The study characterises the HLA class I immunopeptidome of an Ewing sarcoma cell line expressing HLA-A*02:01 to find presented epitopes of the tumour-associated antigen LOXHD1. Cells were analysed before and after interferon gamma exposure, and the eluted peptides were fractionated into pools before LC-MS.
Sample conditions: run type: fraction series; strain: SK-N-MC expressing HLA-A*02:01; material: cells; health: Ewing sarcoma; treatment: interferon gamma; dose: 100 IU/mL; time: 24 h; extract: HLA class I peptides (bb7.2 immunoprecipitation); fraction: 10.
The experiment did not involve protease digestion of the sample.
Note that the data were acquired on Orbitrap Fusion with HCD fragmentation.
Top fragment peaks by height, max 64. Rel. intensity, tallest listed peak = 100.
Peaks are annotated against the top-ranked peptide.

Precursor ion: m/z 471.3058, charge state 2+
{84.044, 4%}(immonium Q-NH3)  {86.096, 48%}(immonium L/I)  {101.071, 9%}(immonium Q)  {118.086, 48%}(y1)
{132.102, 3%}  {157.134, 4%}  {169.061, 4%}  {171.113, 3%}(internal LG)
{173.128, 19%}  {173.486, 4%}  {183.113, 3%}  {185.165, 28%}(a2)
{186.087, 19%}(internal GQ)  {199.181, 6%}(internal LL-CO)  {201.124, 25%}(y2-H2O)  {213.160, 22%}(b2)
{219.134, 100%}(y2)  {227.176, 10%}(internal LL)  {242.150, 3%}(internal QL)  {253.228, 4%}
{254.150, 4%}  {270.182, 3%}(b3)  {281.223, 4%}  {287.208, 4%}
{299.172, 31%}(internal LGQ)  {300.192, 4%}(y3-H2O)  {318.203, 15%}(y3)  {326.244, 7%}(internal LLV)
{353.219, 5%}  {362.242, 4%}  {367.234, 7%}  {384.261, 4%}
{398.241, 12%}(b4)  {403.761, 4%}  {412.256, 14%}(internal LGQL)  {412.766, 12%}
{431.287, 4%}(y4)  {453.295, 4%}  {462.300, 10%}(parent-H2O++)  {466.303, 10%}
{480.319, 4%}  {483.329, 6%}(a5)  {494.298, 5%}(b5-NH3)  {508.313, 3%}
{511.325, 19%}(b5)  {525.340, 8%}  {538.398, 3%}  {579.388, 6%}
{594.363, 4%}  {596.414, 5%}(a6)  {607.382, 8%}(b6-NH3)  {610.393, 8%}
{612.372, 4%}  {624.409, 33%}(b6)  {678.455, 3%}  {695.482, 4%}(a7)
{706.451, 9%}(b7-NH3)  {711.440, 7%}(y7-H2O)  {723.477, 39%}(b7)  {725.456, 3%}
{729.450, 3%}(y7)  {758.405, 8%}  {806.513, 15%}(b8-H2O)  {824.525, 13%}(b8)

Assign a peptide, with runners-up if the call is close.
VLGQLLVTV (confident)